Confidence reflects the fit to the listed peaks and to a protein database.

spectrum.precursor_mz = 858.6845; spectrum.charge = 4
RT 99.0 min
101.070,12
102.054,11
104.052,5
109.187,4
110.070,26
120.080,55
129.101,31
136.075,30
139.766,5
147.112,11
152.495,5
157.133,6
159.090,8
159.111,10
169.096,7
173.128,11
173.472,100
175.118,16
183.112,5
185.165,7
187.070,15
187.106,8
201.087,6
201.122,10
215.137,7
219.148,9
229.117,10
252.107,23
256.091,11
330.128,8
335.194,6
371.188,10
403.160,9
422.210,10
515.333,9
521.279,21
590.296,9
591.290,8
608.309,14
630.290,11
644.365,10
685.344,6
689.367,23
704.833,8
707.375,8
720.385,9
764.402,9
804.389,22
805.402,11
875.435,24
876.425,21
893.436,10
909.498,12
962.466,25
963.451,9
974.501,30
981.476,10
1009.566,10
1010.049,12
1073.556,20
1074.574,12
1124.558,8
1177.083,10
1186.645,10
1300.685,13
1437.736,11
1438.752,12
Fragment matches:
175.118 y1
515.333 y4
644.365 y5
804.389 y6
875.435 y7
974.501 y8
1073.556 y9
1186.645 y10
1300.685 y11
1437.736 y12
1177.083 y19²⁺
252.107 b2
422.210 b4
521.279 b5
608.309 b6
707.375 b7
764.402 b8
893.436 b9
704.833 b14²⁺
590.296 b6-H2O
591.290 b6-NH3
689.367 b7-H2O
876.425 b9-NH3
962.466 b10-H2O
963.451 b10-NH3
159.111 int(VS-CO)
169.096 int(VS-H2O)
187.070 int(GE)
187.106 int(VS)
201.087 int(EA)
201.122 int(VE-CO)
229.117 int(VE)
330.128 int(EEA)
371.188 int(EIQ)
403.160 int(C[Carbamidomethyl]EI)
101.070 imm(Q)
102.054 imm(E)
110.070 imm(H)
120.080 imm(F)
136.075 imm(Y)
1438.752 y12+i
Possible peptides:
* NHGLVSVGESVEEAFYYIHNLVVAC[Carbamidomethyl]EIQVR (prob. 99%)
Chemical formula: C153H235N41O47S | Calculated mass: 3430.6980 Da | Precursor error: +3.2 ppm | Explained intensity: 65% | Cleavages seen: 19 of 29 | Organism: Homo sapiens | Precursor neutral mass: 3430.709 Da

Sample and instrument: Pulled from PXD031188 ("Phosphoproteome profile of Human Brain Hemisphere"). Species sampled: Homo sapiens. Proteolytic enzyme: trypsin. Acquisition details: instrument Orbitrap Fusion, fragmentation HCD.